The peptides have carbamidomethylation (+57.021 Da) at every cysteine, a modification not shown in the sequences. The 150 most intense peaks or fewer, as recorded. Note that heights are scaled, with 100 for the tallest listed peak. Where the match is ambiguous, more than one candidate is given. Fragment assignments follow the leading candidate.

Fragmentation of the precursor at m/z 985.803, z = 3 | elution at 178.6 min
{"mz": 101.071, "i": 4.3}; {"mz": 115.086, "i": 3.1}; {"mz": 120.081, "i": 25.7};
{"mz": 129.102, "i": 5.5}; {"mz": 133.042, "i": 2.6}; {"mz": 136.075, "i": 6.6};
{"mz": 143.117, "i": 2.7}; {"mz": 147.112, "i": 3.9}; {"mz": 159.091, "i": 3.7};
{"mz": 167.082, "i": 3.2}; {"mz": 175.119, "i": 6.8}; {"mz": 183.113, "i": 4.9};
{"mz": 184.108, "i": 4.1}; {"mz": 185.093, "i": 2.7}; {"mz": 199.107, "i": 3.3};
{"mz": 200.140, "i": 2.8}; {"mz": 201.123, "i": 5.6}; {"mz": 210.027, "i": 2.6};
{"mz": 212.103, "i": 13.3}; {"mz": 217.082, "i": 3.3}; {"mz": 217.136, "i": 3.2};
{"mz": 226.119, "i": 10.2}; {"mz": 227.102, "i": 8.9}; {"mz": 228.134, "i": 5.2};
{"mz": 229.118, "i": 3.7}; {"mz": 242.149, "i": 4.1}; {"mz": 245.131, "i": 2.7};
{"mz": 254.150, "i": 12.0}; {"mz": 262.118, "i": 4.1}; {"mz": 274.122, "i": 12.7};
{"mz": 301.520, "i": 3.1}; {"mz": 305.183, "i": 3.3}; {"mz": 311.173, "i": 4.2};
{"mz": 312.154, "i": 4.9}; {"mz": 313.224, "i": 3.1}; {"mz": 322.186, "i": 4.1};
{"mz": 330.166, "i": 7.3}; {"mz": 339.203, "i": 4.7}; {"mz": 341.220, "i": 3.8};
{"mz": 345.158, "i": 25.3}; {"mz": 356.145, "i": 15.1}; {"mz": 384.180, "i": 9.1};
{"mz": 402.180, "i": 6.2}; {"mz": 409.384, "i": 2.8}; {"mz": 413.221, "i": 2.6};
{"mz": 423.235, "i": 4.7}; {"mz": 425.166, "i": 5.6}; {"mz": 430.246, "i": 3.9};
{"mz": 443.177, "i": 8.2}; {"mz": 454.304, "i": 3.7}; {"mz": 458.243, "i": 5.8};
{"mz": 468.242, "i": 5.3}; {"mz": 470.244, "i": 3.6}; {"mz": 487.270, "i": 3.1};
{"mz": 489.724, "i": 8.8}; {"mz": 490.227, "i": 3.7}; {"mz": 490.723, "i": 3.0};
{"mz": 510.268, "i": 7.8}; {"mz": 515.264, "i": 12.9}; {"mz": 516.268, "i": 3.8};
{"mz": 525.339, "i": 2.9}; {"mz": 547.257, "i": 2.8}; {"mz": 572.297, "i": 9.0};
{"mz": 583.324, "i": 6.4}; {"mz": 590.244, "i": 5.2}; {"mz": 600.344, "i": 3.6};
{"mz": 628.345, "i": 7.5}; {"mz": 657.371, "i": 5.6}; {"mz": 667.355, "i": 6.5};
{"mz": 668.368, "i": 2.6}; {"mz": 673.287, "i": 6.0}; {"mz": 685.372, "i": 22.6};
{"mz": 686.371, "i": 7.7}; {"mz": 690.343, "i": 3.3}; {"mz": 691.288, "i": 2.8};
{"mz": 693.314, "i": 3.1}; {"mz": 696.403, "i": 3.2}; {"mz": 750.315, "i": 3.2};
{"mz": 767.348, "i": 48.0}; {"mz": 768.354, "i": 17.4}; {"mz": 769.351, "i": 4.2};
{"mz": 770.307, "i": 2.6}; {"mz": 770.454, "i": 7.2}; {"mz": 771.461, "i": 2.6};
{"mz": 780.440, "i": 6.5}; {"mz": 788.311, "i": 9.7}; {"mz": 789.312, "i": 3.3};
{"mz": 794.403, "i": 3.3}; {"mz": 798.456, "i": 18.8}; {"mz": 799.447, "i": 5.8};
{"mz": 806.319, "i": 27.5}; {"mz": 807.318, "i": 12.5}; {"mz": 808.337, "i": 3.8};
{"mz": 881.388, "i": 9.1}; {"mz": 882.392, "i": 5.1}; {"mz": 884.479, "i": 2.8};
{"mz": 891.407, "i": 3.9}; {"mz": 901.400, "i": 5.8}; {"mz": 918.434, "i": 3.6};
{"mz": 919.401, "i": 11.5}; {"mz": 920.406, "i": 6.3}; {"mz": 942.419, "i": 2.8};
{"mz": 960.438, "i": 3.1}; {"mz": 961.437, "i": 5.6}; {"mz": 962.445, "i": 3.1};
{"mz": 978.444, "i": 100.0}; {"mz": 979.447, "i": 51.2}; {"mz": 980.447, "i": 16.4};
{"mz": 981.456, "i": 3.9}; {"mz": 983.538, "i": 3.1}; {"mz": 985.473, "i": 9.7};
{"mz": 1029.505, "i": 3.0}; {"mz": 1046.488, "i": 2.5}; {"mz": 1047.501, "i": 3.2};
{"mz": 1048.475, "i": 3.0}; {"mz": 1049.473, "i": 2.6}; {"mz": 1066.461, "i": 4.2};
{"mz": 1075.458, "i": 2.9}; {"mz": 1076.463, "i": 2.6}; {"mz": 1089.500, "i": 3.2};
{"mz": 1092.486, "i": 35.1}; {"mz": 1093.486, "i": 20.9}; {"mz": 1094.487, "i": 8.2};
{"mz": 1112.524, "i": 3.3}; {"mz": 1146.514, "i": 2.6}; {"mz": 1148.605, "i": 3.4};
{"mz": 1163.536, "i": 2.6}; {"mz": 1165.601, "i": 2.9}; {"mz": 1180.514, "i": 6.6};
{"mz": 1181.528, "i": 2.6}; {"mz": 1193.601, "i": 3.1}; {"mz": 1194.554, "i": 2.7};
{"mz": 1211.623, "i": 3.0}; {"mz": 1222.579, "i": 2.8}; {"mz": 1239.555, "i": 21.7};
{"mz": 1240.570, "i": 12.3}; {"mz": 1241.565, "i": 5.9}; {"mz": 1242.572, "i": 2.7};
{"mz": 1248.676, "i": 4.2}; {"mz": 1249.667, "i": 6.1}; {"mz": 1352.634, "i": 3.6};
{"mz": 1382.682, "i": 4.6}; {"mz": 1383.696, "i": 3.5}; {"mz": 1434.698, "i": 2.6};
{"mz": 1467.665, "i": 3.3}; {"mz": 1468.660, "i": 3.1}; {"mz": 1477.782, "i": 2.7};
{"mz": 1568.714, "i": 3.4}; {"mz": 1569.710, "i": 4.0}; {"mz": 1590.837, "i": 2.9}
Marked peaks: y1 +R 175.12 | y2 +F 322.19 | y3 +T 423.24 | y4 +S 510.27 | y6 +PC 767.35 | y6++ 384.18 | y7 +N 881.39 | y8 +P 978.44 | y8++ 489.72 | y9 +N 1092.49 | y10 +F 1239.56 | y11 +L 1352.63 | y12 +D 1467.67 | y13 +T 1568.71 | b2 +LC 274.12 | b3 +A 345.16 | b4 +I 458.24 | b5 +G 515.26 | b6 +L 628.35 | b7 +G 685.37 | b8 +I 798.46 | y6-NH3 750.32 | y8-H2O 960.44 | y9-NH3 1075.46 | b7-H2O 667.36 | b8-H2O 780.44 | a4 430.25 | a5 487.27 | a7 657.37 | a8 770.45 | int NP-CO 184.11 | int PE-CO 199.11 | int DL-CO 201.12 | int NP 212.10 | int ES 217.08 | int PE 227.10 | int GLG 228.13 | int DL 229.12 | int AIG 242.15 | int FN 262.12 | int TDL-H2O 312.15 | int TDL 330.17 | int IGLG 341.22 | int PEE 356.15 | int CAIG 402.18 | int PEES 443.18 | int DLFN 490.23 | int PEESF 590.24 | int PEESFT 691.29 | immonium F 120.08 | immonium C(cam) 133.04 | b5 iso1 516.27 | b7 iso1 686.37 | y6 iso1 768.35 | y6 iso2 769.35 | a8 iso1 771.46 | y7 iso1 882.39 | y8 iso1 979.45 | y8 iso2 980.45 | y8 iso3 981.46 | y9-NH3 iso1 1076.46 | y9 iso1 1093.49 | y9 iso2 1094.49 | y12 iso1 1468.66 | y13 iso1 1569.71
Top hit: LCAIGLGIPEESFTDLFNPNPCSTFR
Confidence: near certain, 99%
Modifications: only the fixed ones
Chemical formula: C131H199N33O41S2
Calculated monoisotopic mass: 2954.3943 Da
Share of listed intensity explained: 64%
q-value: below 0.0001
Observed mass: 2954.387 Da

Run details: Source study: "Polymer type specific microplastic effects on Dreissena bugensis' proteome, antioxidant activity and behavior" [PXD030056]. Derived from Dreissena rostriformis bugensis. Digestive gland lysed in urea/thiourea/CHAPS buffer, sonicated, reduced, alkylated and trypsin-digested in solution; nano-LC on PepMap C18 (50 cm) with 170 min gradient; Q Exactive HF-X data-dependent acquisition, top 15. Sample conditions: material: digestive gland. Proteolysis: trypsin. Source instrument: Q Exactive HF-X.